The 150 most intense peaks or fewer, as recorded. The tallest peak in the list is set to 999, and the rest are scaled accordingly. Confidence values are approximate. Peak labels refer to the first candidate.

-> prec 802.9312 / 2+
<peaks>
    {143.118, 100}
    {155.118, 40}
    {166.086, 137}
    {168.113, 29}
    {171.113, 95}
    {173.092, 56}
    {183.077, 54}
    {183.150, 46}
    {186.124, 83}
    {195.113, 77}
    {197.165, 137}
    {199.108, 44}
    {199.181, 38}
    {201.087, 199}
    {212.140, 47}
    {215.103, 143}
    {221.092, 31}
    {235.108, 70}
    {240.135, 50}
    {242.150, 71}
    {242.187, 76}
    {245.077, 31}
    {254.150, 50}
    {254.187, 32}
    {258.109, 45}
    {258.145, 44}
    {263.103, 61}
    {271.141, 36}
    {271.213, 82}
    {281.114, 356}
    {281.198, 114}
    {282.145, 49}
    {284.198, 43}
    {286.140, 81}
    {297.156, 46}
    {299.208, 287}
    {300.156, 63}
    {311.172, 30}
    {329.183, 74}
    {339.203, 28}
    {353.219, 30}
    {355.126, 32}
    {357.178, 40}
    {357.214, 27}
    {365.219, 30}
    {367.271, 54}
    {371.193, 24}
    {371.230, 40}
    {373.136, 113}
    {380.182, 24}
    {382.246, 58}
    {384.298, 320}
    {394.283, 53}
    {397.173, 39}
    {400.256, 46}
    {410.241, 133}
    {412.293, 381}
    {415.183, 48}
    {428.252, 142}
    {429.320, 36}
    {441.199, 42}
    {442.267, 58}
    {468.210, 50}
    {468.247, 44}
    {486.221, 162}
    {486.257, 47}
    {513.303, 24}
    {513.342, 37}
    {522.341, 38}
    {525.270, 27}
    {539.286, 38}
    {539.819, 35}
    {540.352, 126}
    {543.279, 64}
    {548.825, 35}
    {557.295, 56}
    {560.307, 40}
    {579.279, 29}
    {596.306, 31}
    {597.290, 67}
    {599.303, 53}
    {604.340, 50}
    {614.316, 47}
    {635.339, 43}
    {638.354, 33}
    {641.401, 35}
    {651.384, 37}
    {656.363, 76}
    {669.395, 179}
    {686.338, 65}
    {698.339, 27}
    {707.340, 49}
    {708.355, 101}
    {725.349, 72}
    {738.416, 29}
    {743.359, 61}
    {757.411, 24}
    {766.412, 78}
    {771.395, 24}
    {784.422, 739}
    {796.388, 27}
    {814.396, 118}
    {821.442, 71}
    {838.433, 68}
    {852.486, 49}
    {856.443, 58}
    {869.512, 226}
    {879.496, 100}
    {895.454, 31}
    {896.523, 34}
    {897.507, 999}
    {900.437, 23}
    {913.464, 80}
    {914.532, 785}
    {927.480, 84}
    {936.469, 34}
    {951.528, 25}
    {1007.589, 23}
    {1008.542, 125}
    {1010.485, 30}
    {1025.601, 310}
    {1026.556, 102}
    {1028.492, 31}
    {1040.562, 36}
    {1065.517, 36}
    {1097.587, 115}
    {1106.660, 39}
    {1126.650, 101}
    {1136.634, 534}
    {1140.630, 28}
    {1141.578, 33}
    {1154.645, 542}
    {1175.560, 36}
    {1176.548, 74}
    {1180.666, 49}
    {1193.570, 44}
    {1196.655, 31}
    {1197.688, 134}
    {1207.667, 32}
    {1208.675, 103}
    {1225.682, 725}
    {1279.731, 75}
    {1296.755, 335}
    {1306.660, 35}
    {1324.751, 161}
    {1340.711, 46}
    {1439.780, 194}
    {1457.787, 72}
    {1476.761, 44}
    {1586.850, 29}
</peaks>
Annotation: 166.086 is y1, 281.114 is y2, 380.182 is y3, 708.355 is y6, 821.442 is y7, 936.469 is y8, 1065.517 is y9, 1193.570 is y10, 597.290 is y10++, 1306.660 is y11, 1476.761 is y13, 186.124 is b2, 299.208 is b3, 412.293 is b4, 540.352 is b5, 669.395 is b6, 784.422 is b7, 897.507 is b8, 1025.601 is b9, 513.303 is b9++, 1154.645 is b10, 1225.682 is b11, 1324.751 is b12, 1439.780 is b13, 263.103 is y2-H2O, 1175.560 is y10-H2O, 1176.548 is y10-NH3, 168.113 is b2-H2O, 281.198 is b3-H2O, 394.283 is b4-H2O, 522.341 is b5-H2O, 651.384 is b6-H2O, 766.412 is b7-H2O, 879.496 is b8-H2O, 1007.589 is b9-H2O, 1136.634 is b10-H2O, 1207.667 is b11-H2O, 604.340 is b11-H2O++, 271.213 is a3, 384.298 is a4, 641.401 is a6, 869.512 is a8, 1126.650 is a10, 1197.688 is a11, 1296.755 is a12, 143.118 is int(GL-CO), 171.113 is int(GL), 173.092 is int(EA-CO), 183.077 is int(EA-H2O), 201.087 is int(EA), 215.103 is int(VD), 240.135 is int(KE-H2O), 242.150 is int(IQ), 242.187 is int(LK), 245.077 is int(ED), 258.109 is int(QE), 258.145 is int(KE), 282.145 is int(EAV-H2O), 284.198 is int(GLI), 286.140 is int(AVD), 300.156 is int(EAV), 311.172 is int(KEA-H2O), 329.183 is int(KEA), 353.219 is int(LKE-H2O), 355.126 is int(QED-H2O), 357.214 is int(DLK), 371.193 is int(IQE), 371.230 is int(LKE), 373.136 is int(QED), 415.183 is int(EAVD), 428.252 is int(KEAV), 442.267 is int(LKEA), 486.221 is int(IQED), 486.257 is int(EDLK)
Possible sequences:
* KGLIQEDLKEAVDF (99%)
PTMs: none | Formula: C72H117N17O24 | Monoisotopic mass: 1603.8457 Da | Matched intensity: 69% | Bond coverage: 13 of 13 | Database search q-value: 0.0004 | Observed mass: 1603.848 Da | Residues the ladder does not order: none

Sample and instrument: The sample derives from Caenorhabditis elegans. Recorded for this sample: strain: syp-4::ha(ie29); gfp::cosa-1(meIs8); genotype: HA-tagged SYP-4, GFP-tagged COSA-1; material: meiotic nuclei from germline; time: young adult (48 hours after L1); medium: peptone-enriched nematode growth medium with E. coli OP50; treatment: bait: anti-HA antibody (SYP-4::HA); extract: anti-HA immunoprecipitation, in-gel digestion. enzyme=chymotrypsin.